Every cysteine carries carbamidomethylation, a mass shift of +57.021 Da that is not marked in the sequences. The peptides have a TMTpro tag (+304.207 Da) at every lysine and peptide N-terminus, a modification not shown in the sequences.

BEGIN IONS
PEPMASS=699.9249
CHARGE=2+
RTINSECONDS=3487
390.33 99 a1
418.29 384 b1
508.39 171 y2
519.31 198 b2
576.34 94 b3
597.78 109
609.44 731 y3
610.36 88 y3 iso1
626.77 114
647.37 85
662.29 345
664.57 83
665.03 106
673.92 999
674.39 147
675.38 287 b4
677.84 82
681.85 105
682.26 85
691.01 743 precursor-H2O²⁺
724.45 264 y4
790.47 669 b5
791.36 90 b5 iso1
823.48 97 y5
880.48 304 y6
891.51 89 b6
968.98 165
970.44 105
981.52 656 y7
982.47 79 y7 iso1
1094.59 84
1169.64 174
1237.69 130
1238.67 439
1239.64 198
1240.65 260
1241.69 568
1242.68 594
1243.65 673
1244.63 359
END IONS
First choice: LTGVDTGK
Confidence: 0.99
Alternatives: n/a
Modified residues: only the fixed ones; Chemical formula: C49[13C]14H109N11[15N]4O19; Mass error: -1.6 ppm; Bond coverage: 6 of 7; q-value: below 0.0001; Precursor neutral mass: 1397.835 Da

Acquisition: Taxon: Streptomyces formicae. The sample: material: whole-cell biomass; medium: SFM agar; time: 5 days growth. The peptides come from proteins digested with trypsin. Mass spectrometer: Orbitrap Eclipse. Fragmentation method: CID. MS2 resolution: low (0.5 m/z tolerance).